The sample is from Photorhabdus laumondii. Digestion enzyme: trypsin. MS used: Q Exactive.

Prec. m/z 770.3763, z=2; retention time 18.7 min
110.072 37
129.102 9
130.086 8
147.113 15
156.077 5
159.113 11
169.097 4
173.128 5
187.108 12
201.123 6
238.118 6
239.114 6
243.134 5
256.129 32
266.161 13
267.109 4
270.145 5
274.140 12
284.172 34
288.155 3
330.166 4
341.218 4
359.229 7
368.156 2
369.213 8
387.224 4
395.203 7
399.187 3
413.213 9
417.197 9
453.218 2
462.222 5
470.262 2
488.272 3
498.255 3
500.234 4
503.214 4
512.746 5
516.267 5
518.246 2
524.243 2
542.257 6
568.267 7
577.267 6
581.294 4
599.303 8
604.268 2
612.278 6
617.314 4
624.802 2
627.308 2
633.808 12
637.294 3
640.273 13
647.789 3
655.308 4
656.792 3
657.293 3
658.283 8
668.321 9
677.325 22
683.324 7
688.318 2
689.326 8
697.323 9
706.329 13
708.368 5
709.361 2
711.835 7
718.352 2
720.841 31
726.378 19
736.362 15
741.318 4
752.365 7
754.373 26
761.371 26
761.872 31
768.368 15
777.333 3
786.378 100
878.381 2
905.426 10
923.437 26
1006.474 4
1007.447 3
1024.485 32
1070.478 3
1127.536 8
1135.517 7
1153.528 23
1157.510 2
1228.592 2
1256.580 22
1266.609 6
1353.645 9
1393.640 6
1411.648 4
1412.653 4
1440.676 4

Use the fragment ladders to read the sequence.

Neutral mass 1538.738 Da (precursor m/z 770.3763, 2+).

Series: y; read from: C-terminus; start: water plus a proton (19.018):
y1 147.113: +128.095 = K
y2 284.172: +137.059 = H
y3 413.213: +129.041 = E
y4 542.257: +129.044 = E
y5 689.326: +147.069 = F
y6 786.378: +97.052 = P
y7 923.437: +137.059 = H
y8 1024.485: +101.048 = T
y9 1153.528: +129.043 = E
y10 1266.609: +113.081 = L/I
y11 1353.645: +87.036 = S
y12 1440.676: +87.031 = S
MH+ exceeds the last y ion by 99.07, corresponding to V

For the b series, read from the N-terminus and start from a proton (1.007):
b2 187.108: +186.101 = maybe S + V; order not shown
b3 274.140: +87.032 = S
b4 387.224: +113.084 = L/I
b5 516.267: +129.043 = E
b6 617.314: +101.047 = T
b7 754.373: +137.059 = H
b(n) 1127.536: +373.163 = an unresolved gap
b(n) 1256.580: +129.044 = E
b(n) 1393.640: +137.060 = H
From the final b ion to the full peptide (MH+, water subtracted): 128.09 = K

matched_peptide = VSSLETHPFEEHK; calculated_mass = 1538.737 Da. Telling L from I takes more than these masses.

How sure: 0.99
Ion assignments: y6 786.38; imm(H) 110.07; y2 284.17; y8 1024.49; b3-H2O 256.13; y12(2+) 720.84; precursor-H2O(2+) isotope 761.87; precursor-H2O(2+) 761.37; b7 754.37; y7 923.44; y9 1153.53; b11 1256.58; y11(2+) 677.33; a7 726.38; y6-H2O 768.37; b7-H2O 736.36; y1 147.11; internal PFEEH 640.27; y2-H2O 266.16; y10(2+) 633.81; b3 274.14; b2 187.11; a2 159.11; y7-H2O 905.43; y3 413.21; b12(2+) 697.32; internal SSLE 417.20; y1-H2O 129.10; y11-H2O(2+) 668.32; y11 1353.65; y1-NH3 130.09; b6-H2O 599.30; b10 1127.54; b4-H2O 369.21; y5 689.33; a4 359.23; y12-H2O(2+) 711.84; y9-H2O 1135.52; y9-H2O(2+) 568.27; y3-H2O 395.20; y4 542.26; y9(2+) 577.27; internal TH 239.11; b12 1393.64; internal SL 201.12; y10 1266.61; internal SL-CO 173.13; internal SSL-H2O 270.15; b5 516.27; y8(2+) 512.75; y7(2+) 462.22; internal LE 243.13; internal SLE 330.17; internal EH 267.11; b4 387.22; b2-H2O 169.10; internal PFEE 503.21; y8-H2O 1006.47; b6 617.31; y12 1440.68; a5 488.27; internal SSL 288.16; b5-H2O 498.26; y4-H2O 524.24; y7-H2O(2+) 453.22; a11 1228.59; y10-H2O(2+) 624.80; b12-H2O(2+) 688.32; internal ETH 368.16